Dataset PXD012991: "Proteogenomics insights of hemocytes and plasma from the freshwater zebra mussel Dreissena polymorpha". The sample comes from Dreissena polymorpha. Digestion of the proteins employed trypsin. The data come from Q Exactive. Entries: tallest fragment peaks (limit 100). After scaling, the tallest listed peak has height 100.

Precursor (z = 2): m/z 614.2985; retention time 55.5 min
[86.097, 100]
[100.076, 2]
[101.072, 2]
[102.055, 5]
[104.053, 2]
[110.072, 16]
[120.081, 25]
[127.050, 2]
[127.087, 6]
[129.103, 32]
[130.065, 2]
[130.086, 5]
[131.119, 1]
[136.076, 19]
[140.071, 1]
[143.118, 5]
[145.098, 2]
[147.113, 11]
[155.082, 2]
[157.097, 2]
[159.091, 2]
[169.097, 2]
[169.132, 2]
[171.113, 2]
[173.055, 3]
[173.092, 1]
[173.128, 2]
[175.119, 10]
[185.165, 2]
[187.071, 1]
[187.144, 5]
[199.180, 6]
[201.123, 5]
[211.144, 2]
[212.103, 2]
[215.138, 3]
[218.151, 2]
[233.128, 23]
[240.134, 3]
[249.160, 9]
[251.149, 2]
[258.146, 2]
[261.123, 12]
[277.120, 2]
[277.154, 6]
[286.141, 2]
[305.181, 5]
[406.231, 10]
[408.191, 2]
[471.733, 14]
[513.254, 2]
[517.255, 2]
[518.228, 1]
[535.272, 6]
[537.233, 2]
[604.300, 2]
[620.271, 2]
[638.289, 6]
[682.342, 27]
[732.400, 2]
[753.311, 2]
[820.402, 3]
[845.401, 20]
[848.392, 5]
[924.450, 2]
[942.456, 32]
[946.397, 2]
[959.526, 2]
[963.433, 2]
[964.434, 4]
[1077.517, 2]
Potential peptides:
- GDIPYFETSAK (0.99)
Mods: none
Calculated monoisotopic mass: 1226.5819 Da
Share of listed intensity explained: 73%
Cleavages seen: 9 of 10
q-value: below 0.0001
Protein: Ras-related protein Rab-7a (DPMN_118695, A0A9D4GKL0)
Location: 147-157
Identified fragments:
86.097 imm L/I
102.055 imm E
120.081 imm F
129.103 y1-18
130.086 y1-17
136.076 imm Y
147.113 y1
173.055 b2
201.123 y2-17
211.144 int. IP
218.151 y2
233.128 int. PY-28
258.146 a3
261.123 int. PY
277.120 int. FE
286.141 b3
305.181 y3
406.231 y4
408.191 int. PYF
471.733 y8(2+)
517.255 y5-18
535.272 y5
537.233 int. PYFE
682.342 y6
845.401 y7
924.450 y8-18
942.456 y8